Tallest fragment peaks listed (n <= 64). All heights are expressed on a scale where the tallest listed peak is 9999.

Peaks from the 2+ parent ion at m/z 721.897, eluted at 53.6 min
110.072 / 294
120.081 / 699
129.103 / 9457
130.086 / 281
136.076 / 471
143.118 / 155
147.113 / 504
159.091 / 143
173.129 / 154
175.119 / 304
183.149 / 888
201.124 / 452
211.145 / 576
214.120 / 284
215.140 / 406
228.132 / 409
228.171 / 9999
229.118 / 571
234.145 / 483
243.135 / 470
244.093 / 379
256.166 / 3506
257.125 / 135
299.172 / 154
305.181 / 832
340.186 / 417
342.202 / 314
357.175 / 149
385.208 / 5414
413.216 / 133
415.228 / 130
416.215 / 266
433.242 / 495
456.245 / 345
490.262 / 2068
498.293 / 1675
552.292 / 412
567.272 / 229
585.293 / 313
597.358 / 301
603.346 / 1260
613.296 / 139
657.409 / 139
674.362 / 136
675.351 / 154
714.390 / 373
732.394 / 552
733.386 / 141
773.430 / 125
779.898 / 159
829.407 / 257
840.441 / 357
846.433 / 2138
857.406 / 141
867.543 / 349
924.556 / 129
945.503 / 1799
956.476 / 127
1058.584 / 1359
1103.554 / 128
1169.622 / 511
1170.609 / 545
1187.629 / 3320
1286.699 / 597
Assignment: [Carbamidomethyl]-VVELVNELGQASK
Probability: 0.85
Runners-up: none close
Calculated monoisotopic mass: 1441.7777 Da; Matched intensity: 87%; Bond coverage: 12 of 12; Observed mass: 1441.779 Da; Order taken from the database: none
Explained peaks: 129.103 a1, 130.086 y1-NH3, 147.113 y1, 201.124 internal-VE-CO, 214.120 internal-VN, 215.140 internal-EL-CO, 228.171 a2, 229.118 internal-VE, 234.145 y2, 243.135 internal-EL, 244.093 internal-NE, 256.166 b2, 257.125 internal-GQA, 299.172 internal-LGQ, 305.181 y3, 342.202 internal-VEL, 357.175 internal-NEL, 385.208 b3, 415.228 y4-H2O, 416.215 y4-NH3, 433.242 y4, 456.245 internal-ELVN, 490.262 y5, 498.293 b4, 597.358 b5, 603.346 y6, 732.394 y7, 829.407 y8-NH3, 840.441 b7, 846.433 y8, 945.503 y9, 1058.584 y10, 1169.622 y11-H2O, 1170.609 y11-NH3, 1187.629 y11, 1286.699 y12

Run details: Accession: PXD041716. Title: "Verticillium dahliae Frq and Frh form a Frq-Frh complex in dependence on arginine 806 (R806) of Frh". The sample derives from Verticillium dahliae JR2. Enzyme: trypsin. Run on Q Exactive HF, fragmented with HCD.